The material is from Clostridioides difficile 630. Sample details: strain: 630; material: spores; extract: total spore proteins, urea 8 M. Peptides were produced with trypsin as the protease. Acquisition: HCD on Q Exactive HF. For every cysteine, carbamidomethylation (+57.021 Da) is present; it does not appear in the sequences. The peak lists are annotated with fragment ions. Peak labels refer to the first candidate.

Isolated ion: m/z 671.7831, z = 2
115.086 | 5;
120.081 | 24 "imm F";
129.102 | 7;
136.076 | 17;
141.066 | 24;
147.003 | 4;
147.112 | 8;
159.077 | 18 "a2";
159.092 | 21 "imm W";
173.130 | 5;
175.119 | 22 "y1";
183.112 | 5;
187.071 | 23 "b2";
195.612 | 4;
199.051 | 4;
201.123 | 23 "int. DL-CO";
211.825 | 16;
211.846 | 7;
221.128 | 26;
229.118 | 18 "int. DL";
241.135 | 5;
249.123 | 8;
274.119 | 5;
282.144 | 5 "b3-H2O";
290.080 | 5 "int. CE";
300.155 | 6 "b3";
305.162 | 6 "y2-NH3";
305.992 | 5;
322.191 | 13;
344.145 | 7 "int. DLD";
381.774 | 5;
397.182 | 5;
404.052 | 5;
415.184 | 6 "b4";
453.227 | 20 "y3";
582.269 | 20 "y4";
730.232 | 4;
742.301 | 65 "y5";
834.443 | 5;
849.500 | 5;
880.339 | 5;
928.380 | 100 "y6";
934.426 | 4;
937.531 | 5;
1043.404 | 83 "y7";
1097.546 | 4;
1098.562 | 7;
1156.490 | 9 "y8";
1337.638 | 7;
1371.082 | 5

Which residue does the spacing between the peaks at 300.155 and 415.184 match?
The interval measures 115.029 and matches aspartate (D), residue mass 115.027.

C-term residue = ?
R (arginine).

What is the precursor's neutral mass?
The m/z less the proton mass (1.00728), all multiplied by 2, is 1341.552 Da.

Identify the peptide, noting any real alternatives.
ADLDWCEMFR - very high, 99%